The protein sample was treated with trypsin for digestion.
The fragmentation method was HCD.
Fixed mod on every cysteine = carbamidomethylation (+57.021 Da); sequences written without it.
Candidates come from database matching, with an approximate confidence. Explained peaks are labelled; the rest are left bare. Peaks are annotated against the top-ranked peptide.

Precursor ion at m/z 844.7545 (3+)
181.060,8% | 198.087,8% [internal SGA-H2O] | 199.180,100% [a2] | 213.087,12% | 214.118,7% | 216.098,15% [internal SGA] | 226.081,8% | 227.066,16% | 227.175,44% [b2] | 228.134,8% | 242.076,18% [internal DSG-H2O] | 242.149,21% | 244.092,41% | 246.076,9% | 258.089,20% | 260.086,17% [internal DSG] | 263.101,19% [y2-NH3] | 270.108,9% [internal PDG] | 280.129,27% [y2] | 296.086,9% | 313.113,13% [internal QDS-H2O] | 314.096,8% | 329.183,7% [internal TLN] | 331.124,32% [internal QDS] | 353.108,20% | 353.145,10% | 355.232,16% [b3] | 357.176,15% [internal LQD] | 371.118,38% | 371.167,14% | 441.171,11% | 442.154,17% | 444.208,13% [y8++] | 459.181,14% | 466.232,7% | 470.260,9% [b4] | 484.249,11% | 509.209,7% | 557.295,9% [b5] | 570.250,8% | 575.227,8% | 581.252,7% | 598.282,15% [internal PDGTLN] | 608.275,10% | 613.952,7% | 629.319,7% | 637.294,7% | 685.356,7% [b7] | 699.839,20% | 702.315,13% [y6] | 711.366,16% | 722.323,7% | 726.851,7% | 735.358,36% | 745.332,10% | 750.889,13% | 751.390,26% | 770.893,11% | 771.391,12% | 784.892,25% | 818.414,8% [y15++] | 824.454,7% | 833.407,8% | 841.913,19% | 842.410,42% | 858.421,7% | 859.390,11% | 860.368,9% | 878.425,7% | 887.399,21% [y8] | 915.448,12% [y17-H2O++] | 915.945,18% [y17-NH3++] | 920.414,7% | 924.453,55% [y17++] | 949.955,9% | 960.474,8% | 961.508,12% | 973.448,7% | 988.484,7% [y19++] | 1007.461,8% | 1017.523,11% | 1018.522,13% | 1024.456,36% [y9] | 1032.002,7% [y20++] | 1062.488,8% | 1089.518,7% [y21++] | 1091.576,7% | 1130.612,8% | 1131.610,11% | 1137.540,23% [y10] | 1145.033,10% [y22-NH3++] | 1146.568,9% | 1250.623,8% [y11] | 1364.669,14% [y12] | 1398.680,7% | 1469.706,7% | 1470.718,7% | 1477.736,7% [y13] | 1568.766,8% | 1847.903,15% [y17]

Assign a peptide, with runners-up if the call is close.
LLQDSGAPDGTLNIIHGQHDAVNF [0.99]

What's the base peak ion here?
m/z 199.180 corresponds to a2, i.e. the first 2 residues (LL), charge 1+, minus CO.

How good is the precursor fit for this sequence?
theoretical_mz=844.7541; error=+0.5 ppm.